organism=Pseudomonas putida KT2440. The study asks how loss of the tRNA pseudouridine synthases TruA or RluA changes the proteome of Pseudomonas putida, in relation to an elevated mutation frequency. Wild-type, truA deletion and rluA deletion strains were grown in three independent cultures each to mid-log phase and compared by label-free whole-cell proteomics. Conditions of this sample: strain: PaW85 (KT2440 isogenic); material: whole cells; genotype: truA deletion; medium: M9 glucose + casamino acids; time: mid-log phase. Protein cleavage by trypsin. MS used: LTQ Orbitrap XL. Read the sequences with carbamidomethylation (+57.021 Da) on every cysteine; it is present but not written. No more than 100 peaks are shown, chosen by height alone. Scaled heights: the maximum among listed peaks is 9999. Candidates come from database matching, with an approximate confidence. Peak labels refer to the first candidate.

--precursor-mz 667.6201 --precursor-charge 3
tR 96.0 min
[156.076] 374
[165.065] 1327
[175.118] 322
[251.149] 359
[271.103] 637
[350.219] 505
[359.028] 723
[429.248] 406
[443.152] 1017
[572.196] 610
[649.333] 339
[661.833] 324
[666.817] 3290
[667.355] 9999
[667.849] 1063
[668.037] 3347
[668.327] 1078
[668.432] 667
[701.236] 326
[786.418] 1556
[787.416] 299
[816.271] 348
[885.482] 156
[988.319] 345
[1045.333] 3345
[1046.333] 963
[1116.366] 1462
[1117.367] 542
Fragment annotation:
156.076 → y1 +H
271.103 → y2 +D
443.152 → y4 +GD
572.196 → y5 +E
701.236 → y6 +E
816.271 → y7 +D
988.319 → y9 +GD
1045.333 → y10 +G
1116.366 → y11 +A
786.418 → b7
885.482 → b8 +V
787.416 → b7 iso1
1046.333 → y10 iso1
1117.367 → y11 iso1
Top candidate: IKELGMNVAGGDDEEGDDH [secure]
Modifications: none
Formula: C80H125N23O35S
Mass error: -2.2 ppm
Backbone bonds with an ion: 10 of 18
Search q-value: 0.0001
Protein's organism: Pseudomonas putida
Observed mass: 1999.838 Da